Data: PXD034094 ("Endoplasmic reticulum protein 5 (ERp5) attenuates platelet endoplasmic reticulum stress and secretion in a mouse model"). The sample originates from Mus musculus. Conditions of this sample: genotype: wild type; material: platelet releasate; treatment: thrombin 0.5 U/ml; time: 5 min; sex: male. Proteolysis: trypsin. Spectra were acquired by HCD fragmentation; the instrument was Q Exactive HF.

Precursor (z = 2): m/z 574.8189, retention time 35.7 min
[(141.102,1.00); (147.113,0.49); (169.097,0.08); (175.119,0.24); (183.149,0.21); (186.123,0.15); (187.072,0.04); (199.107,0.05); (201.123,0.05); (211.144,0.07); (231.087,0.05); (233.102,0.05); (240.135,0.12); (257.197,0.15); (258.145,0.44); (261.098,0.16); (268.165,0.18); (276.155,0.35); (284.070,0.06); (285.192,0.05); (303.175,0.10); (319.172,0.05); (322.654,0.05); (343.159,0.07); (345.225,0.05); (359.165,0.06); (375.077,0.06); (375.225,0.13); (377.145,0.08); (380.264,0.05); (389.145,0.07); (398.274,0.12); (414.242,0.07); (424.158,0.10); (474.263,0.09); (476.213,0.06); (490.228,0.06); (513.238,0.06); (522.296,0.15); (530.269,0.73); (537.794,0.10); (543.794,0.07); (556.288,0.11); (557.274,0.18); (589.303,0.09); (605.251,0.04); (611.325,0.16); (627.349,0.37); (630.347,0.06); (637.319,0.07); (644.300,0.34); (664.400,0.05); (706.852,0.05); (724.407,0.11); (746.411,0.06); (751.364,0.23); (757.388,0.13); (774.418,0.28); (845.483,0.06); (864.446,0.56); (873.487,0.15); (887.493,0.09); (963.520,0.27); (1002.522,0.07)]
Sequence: K(cam)VINDFVEK
Estimated probability: 0.45
Other possibilities: (cam)-KVINDFVEK - 0.45
Fragment assignments under the best match:
[(141.102,1.00) = ?; (147.113,0.49) = y1; (169.097,0.08) = ?; (175.119,0.24) = ?; (183.149,0.21) = ?; (186.123,0.15) = ?; (187.072,0.04) = ?; (199.107,0.05) = ?; (201.123,0.05) = ?; (211.144,0.07) = ?; (231.087,0.05) = ?; (233.102,0.05) = ?; (240.135,0.12) = ?; (257.197,0.15) = a2; (258.145,0.44) = y2-H2O; (261.098,0.16) = ?; (268.165,0.18) = b2-NH3; (276.155,0.35) = y2; (284.070,0.06) = ?; (285.192,0.05) = b2; (303.175,0.10) = ?; (319.172,0.05) = ?; (322.654,0.05) = ?; (343.159,0.07) = internal IND; (345.225,0.05) = ?; (359.165,0.06) = ?; (375.077,0.06) = ?; (375.225,0.13) = y3; (377.145,0.08) = internal NDF; (380.264,0.05) = b3-H2O; (389.145,0.07) = ?; (398.274,0.12) = b3; (414.242,0.07) = ?; (424.158,0.10) = ?; (474.263,0.09) = ?; (476.213,0.06) = internal NDFV; (490.228,0.06) = internal INDF; (513.238,0.06) = ?; (522.296,0.15) = y4; (530.269,0.73) = ?; (537.794,0.10) = ?; (543.794,0.07) = ?; (556.288,0.11) = ?; (557.274,0.18) = ?; (589.303,0.09) = ?; (605.251,0.04) = ?; (611.325,0.16) = ?; (627.349,0.37) = b5; (630.347,0.06) = ?; (637.319,0.07) = y5; (644.300,0.34) = ?; (664.400,0.05) = ?; (706.852,0.05) = ?; (724.407,0.11) = ?; (746.411,0.06) = ?; (751.364,0.23) = y6; (757.388,0.13) = b6-NH3; (774.418,0.28) = b6; (845.483,0.06) = ?; (864.446,0.56) = y7; (873.487,0.15) = b7; (887.493,0.09) = ?; (963.520,0.27) = y8; (1002.522,0.07) = b8]